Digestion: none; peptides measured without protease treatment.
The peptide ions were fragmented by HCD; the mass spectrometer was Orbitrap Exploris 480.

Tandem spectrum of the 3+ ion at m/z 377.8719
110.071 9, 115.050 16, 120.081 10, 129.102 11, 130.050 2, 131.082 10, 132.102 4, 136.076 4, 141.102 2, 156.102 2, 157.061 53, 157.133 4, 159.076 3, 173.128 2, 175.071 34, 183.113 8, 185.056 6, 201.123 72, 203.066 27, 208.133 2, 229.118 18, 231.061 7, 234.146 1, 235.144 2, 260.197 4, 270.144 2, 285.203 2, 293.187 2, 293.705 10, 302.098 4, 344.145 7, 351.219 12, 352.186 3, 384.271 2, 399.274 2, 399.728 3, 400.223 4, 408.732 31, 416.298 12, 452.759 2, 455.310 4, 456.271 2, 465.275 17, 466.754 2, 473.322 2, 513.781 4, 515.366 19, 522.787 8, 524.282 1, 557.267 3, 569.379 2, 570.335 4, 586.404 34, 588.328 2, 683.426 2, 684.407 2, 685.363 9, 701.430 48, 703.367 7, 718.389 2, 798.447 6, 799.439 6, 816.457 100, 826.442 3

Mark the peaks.
132.102 (y1); 175.071 (a2); 185.056 (b2-H2O); 201.123 (internal DI-CO); 203.066 (b2); 229.118 (internal DI); 231.061 (internal DD); 260.197 (y2); 285.203 (internal RK); 293.705 (y5++); 302.098 (internal DDA); 344.145 (internal DID); 351.219 (y6++); 384.271 (internal VRK); 399.274 (y3-NH3); 399.728 (y7-H2O++); 400.223 (y7-NH3++); 408.732 (y7++); 416.298 (y3); 455.310 (internal AVRK); 456.271 (y8-H2O++); 465.275 (y8++); 513.781 (y9-H2O++); 515.366 (y4); 522.787 (y9++); 569.379 (y5-NH3); 586.404 (y5); 683.426 (y6-H2O); 684.407 (y6-NH3); 701.430 (y6); 798.447 (y7-H2O); 816.457 (y7)

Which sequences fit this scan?
SDIDDAVRKL
Confidence in the match: 99%
Alternative assignments: nothing close

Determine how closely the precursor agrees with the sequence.
+0.6 ppm, based on a calculated m/z of 377.8717.

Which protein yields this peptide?
Activated RNA polymerase II transcriptional coactivator p15 (SUB1, P53999, Homo sapiens), residues 118 to 127.

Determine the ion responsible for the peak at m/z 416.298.
m/z 416.298 is due to y3, that is, the last 3 residues (RKL), charge 1+.